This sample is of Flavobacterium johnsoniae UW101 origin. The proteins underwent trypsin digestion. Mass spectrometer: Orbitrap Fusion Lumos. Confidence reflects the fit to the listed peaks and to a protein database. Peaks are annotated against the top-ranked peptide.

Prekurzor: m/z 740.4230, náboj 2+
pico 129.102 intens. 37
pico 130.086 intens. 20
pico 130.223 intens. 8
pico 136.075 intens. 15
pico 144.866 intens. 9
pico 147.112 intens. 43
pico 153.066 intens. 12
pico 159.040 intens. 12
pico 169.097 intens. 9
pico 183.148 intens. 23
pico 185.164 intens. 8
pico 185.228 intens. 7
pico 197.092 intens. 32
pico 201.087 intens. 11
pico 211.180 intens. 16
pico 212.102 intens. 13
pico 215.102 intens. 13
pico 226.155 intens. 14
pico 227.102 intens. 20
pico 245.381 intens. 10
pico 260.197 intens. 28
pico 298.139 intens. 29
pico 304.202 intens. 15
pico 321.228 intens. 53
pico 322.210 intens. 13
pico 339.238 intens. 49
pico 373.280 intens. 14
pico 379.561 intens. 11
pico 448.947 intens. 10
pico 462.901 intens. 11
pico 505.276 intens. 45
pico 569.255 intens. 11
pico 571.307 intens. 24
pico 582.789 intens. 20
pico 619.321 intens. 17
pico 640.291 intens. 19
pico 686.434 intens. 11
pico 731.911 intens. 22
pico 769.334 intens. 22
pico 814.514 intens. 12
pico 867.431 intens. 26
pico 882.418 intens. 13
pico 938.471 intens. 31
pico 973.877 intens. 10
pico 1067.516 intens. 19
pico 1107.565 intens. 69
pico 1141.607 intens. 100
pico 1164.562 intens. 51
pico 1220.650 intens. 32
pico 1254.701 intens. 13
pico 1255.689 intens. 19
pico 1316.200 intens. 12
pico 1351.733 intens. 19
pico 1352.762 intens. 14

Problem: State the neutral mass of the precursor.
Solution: With 1.00728 as the proton mass, (m/z − 1.00728) × 2 = 1478.831 Da.

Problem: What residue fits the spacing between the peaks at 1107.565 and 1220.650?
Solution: The residue matching the gap of 113.085 is leucine or isoleucine (L/I), residue mass 113.084.

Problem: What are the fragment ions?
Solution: y1 +K 147.112; y2 +L 260.197; y3 +I 373.280; y10 1141.607; y10++ 571.307; y11 +L 1254.701; y12 +P 1351.733; b2 +KP 226.155; b3 +L 339.238; b10 1107.565; b11 +I 1220.650; y1-H2O 129.102; y1-NH3 130.086; b3-H2O 321.228; b3-NH3 322.210; precursor-NH3++ 731.911; internal AE 201.087; internal PDDQL 569.255; internal PDDQLA 640.291

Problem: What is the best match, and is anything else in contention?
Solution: KPLPDDQLAEILK
Reliability: 99%

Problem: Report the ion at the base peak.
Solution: Identity of m/z 1141.607: y10 - the last 10 residues (PDDQLAEILK), charge 1+.